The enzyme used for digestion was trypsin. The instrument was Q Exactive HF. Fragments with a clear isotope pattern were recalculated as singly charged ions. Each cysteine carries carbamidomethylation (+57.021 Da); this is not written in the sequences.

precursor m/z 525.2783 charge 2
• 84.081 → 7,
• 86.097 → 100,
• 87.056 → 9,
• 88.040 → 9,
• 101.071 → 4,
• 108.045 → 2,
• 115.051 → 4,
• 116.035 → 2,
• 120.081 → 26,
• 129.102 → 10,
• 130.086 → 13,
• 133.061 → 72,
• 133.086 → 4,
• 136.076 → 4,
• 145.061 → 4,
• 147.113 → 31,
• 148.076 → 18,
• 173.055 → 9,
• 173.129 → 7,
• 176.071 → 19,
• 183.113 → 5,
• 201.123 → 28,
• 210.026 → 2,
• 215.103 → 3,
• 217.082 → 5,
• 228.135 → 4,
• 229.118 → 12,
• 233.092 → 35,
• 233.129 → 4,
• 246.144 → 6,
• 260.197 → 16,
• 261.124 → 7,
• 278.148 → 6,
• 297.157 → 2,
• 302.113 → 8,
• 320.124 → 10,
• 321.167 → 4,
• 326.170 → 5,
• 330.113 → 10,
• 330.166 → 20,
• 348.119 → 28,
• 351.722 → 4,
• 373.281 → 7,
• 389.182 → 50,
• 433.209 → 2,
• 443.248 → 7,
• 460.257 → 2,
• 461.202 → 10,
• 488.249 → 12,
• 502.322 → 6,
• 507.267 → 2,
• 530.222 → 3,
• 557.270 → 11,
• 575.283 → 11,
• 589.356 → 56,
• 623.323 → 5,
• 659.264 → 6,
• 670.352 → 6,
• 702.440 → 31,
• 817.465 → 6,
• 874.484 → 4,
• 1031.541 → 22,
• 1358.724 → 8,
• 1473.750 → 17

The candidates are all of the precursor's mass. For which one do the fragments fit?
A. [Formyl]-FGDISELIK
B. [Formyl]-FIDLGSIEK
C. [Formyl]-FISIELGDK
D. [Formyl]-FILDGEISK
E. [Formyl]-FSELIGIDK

Answer A: [Formyl]-FGDISELIK.

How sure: 85%
Explained peaks:
86.10: imm L/I
589.36: y5
233.09: b2
702.44: y6
147.11: y1
201.12: int. IS
348.12: b3
120.08: imm F
330.17: int. ISE
176.07: b1
148.08: a1
260.20: y2
130.09: y1-NH3
229.12: int. DI
129.10: y1-H2O
461.20: b4
320.12: a3
88.04: imm D
173.06: int. GD
173.13: int. IS-CO
373.28: y3
443.25: int. ISEL
84.08: imm K-NH3
659.26: b6-H2O
817.47: y7
502.32: y4
217.08: int. SE
183.11: int. IS-H2O
874.48: y8
145.06: int. GD-CO
351.72: y6++
530.22: b5-H2O
433.21: a4